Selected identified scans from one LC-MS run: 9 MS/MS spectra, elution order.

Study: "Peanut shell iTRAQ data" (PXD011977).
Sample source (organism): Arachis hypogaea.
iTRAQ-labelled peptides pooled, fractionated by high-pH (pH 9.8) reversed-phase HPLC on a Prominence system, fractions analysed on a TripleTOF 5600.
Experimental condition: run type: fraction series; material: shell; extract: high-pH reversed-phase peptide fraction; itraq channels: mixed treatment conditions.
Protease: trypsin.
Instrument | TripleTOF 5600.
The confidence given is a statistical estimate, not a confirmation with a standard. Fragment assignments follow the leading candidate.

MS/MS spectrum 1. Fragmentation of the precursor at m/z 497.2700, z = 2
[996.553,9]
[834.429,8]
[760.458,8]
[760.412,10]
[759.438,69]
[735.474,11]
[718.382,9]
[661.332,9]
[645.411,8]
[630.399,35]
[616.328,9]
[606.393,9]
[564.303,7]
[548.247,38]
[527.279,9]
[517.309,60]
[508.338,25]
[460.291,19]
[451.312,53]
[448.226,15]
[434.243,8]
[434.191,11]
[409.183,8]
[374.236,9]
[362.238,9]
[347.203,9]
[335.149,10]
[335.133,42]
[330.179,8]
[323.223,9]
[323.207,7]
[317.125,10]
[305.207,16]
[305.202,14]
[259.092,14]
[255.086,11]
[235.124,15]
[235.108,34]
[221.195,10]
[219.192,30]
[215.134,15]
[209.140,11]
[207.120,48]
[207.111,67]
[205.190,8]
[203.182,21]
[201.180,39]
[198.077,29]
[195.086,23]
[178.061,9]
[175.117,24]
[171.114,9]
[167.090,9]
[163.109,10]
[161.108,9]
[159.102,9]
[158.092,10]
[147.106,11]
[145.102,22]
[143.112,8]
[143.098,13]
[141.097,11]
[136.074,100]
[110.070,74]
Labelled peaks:
immonium Y	136.07
y1-NH3	158.09
y1	175.12
a2	207.11
b2	235.11
y3-NH3	330.18
y3	347.20
y4	460.29
y5	517.31
y6	630.40
b7	718.38
y7	759.44
Possible peptides:
  AYELGLATR | 99%
Chemical formula: C44H72N12O14; Explained intensity: 34%

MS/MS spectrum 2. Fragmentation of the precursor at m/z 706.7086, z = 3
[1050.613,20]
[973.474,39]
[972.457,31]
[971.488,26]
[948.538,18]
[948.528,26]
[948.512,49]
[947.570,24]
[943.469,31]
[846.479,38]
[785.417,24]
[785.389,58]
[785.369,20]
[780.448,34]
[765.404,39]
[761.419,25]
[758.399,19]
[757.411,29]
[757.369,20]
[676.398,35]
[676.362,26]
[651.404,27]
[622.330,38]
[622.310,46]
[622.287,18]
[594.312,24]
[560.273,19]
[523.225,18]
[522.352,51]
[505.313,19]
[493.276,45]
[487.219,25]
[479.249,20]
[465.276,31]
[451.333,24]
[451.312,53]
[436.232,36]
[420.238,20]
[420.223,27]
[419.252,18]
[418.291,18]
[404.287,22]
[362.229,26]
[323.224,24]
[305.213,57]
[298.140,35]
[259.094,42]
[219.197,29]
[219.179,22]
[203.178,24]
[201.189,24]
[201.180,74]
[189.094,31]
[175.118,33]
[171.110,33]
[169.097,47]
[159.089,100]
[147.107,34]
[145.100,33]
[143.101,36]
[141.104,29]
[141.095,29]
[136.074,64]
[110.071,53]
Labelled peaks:
immonium Y	136.07
immonium W	159.09
int. PAE	298.14
intact tag	305.21
b1	362.23
y1	451.31
a2	465.28
b2	493.28
y2	522.35
a3	594.31
b3	622.31
y3	651.40
y4	780.45
b4	785.39
y6	948.53
Possible peptides:
  [+304.2054]-GMEYWPTPAEEAK[+304.2054] with an M+1 precursor | 99%
Chemical formula: C82[13C]14H145N21[15N]2O28S; Explained intensity: 32%

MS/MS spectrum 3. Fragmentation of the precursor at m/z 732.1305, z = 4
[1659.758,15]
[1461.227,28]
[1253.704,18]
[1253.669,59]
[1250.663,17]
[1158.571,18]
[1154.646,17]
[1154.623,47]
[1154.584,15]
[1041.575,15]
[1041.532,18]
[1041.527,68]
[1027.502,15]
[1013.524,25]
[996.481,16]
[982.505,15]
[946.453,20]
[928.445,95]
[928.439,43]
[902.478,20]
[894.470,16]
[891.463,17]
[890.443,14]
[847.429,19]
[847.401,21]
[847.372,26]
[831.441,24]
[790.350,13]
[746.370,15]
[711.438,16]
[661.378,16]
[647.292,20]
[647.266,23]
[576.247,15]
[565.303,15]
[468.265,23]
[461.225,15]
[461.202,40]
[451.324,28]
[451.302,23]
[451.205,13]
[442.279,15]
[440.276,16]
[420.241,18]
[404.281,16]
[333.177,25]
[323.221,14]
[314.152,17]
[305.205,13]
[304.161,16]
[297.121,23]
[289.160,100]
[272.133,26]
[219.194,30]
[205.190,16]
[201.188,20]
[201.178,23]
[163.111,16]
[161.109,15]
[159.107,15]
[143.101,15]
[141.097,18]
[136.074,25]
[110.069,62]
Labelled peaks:
immonium H	110.07
y2-NH3	272.13
y2	289.16
b1	442.28
y4	461.20
y5	576.25
y6	647.27
b13-H2O^2+	831.44
y8	847.40
b6	928.45
y9	946.45
b7	1041.53
b8	1154.62
b9	1253.67
Possible peptides:
  [+304.2054]-HADADNILVIQQGQATVTVAN[+0.9840]GN[+0.9840]NR | 90%
Chemical formula: C115[13C]7H201N38[15N]O44; Explained intensity: 40%

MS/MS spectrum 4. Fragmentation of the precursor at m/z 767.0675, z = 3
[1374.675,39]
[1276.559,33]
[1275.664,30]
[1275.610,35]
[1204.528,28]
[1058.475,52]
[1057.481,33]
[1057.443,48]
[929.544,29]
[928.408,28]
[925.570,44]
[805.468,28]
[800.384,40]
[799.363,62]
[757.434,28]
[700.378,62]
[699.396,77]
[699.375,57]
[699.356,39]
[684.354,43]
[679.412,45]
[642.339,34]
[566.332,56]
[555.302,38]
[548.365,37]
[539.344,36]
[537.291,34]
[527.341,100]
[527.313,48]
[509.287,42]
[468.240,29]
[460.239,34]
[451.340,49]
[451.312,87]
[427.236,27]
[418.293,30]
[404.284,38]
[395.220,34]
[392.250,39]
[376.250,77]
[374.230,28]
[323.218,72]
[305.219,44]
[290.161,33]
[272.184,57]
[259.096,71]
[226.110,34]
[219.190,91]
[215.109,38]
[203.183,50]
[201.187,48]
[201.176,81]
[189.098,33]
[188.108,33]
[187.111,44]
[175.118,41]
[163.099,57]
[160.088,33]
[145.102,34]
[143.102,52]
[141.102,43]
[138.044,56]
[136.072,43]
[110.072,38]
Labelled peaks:
y1	175.12
b1	392.25
a2	527.31
b2-H2O	537.29
b2	555.30
b3	684.35
y7	699.38
b4	799.36
b5	928.41
b6	1057.48
b7	1204.53
Possible peptides:
  [+304.2054]-SYEN[+0.9840]EEFAVLLGN[+0.9840]GVVPR | 95%
Chemical formula: C96[13C]7H159N24[15N]O34; Explained intensity: 16%

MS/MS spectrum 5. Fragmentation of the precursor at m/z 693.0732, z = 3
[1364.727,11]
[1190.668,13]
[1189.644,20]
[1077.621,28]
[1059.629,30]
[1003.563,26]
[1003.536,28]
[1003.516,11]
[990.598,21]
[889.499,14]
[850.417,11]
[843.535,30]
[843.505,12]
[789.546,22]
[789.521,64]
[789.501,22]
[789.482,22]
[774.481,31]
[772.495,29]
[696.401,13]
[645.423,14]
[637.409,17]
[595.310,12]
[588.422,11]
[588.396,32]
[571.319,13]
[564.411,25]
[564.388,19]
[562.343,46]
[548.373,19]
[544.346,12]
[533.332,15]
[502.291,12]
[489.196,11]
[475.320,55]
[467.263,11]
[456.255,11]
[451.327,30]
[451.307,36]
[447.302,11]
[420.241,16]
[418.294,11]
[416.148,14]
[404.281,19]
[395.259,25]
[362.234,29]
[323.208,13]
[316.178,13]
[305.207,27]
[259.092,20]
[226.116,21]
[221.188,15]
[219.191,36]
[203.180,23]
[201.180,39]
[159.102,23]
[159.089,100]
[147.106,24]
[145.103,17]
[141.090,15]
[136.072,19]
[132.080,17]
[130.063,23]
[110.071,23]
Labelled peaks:
immonium W	159.09
b1	362.23
y4^2+	395.26
y1	451.33
b2	475.32
y2	564.41
b3	588.40
y4-NH3	772.50
b4	774.48
y4	789.52
b5	889.50
b6	1003.56
b7	1189.64
Possible peptides:
  [+304.2054]-GIIWN[+0.9840]NWVPQLK[+304.2054] | 85%
  [+304.2054]-GIIWNN[+0.9840]WVPQLK[+304.2054] | 15%
Chemical formula: C85[13C]14H153N23[15N]2O23; Explained intensity: 33%

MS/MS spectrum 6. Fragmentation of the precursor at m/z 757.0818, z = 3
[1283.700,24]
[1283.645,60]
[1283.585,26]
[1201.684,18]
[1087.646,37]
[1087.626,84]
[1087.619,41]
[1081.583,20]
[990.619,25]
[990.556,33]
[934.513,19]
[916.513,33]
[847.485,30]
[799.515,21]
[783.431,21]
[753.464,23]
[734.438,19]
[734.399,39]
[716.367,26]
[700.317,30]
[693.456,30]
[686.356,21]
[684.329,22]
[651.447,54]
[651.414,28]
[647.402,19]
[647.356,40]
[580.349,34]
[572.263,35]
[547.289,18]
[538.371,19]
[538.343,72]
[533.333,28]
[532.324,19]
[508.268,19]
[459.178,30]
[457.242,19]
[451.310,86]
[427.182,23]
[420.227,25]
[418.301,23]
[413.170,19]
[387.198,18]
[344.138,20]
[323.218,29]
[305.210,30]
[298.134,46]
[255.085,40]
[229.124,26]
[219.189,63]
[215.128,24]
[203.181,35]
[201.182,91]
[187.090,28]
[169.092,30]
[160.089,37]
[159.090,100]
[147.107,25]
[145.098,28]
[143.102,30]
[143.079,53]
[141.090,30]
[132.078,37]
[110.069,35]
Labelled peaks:
immonium W	159.09
intact tag	305.21
y1	451.31
y2	538.34
b3	647.36
b4	734.40
b5	847.49
b6-H2O	916.51
b6	934.51
b7	1081.58
b9	1283.65
Possible peptides:
  [+304.2054]-NLDSISFSDWFISK[+304.2054] with an M+2 precursor | 99%
Chemical formula: C91[13C]14H159N23[15N]2O30; Explained intensity: 24%

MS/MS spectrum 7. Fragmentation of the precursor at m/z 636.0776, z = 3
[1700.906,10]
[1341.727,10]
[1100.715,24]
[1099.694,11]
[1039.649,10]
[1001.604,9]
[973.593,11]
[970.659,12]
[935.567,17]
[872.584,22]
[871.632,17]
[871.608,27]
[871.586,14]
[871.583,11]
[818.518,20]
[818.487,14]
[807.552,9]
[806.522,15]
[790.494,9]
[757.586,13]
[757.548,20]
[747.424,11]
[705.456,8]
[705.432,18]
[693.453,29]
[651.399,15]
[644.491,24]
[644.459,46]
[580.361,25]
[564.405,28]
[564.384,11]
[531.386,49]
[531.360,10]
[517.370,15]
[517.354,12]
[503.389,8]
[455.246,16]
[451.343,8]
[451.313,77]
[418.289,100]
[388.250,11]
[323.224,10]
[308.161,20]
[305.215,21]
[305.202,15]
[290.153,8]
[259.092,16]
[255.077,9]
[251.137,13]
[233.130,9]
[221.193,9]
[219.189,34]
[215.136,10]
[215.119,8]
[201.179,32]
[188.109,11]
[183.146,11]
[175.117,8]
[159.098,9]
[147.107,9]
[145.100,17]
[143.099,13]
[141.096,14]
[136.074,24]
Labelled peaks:
b1	418.29
y1	451.31
a2	503.39
b2	531.39
y2	564.41
b3	644.46
y3	693.45
b4	757.55
y4	806.52
b5	871.59
b5 isotope	872.58
y5	935.57
b6	970.66
b7	1099.69
Possible peptides:
  [+304.2054]-ILLLNVELELK[+304.2054] with an M+1 precursor | 99%
Chemical formula: C75[13C]14H157N19[15N]2O23; Explained intensity: 39%

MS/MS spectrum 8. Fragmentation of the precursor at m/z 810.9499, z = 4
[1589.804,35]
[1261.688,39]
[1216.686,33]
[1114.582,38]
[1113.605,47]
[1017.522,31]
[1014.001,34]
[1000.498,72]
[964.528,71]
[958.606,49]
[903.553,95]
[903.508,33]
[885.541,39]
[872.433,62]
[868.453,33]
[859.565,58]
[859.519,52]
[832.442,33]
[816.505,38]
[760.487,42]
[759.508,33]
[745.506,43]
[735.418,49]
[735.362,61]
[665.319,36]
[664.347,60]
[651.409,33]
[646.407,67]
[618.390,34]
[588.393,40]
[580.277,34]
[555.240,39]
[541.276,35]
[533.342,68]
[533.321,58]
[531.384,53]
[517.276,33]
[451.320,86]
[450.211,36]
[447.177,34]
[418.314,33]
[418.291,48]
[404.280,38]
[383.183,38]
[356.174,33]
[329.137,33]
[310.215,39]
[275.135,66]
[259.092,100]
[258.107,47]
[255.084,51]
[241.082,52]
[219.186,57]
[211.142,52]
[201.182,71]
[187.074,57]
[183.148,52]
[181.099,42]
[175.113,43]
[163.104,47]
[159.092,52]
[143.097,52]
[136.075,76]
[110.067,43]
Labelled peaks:
b1	404.28
y1	451.32
b2	533.32
b3	646.41
b5	816.51
b6-H2O	885.54
b6	903.55
y6	964.53
Possible peptides:
  [+304.2054]-VEILGSPTETALLEFGLSLGGDFHK[+304.2054] with an M+2 precursor | 90%
Chemical formula: C134[13C]14H236N34[15N]2O44; Explained intensity: 16%

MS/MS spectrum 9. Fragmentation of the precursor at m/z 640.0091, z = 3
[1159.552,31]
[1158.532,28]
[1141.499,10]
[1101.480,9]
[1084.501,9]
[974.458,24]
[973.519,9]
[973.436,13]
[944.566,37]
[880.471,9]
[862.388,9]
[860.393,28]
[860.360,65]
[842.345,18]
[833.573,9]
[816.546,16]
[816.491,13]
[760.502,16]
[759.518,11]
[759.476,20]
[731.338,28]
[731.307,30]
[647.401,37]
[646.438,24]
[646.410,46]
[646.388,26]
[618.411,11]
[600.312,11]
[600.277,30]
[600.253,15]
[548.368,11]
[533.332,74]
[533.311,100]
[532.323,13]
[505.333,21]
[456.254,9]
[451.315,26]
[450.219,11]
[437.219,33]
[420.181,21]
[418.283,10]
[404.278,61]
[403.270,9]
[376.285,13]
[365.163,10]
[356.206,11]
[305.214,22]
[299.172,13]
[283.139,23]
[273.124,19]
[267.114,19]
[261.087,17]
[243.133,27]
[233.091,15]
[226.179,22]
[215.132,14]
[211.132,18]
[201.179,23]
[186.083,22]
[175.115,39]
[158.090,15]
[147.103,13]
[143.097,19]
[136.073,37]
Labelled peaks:
immonium Y	136.07
y1-NH3	158.09
int. EL	243.13
y2-NH3	273.12
int. LGQ	299.17
intact tag	305.21
a1	376.29
b1	404.28
y3-NH3	420.18
y3	437.22
a2	505.33
b2	533.33
y4	600.28
a3	618.41
b3	646.41
y5	731.31
y6-H2O	842.35
y6	860.36
b6	944.57
y7	973.44
y9-NH3	1141.50
y9	1158.53
Possible peptides:
  [+304.2054]-VELLGQIEMYFDR with an M+1 precursor | 99%
Chemical formula: C80[13C]7H137N20[15N]O25S; Explained intensity: 44%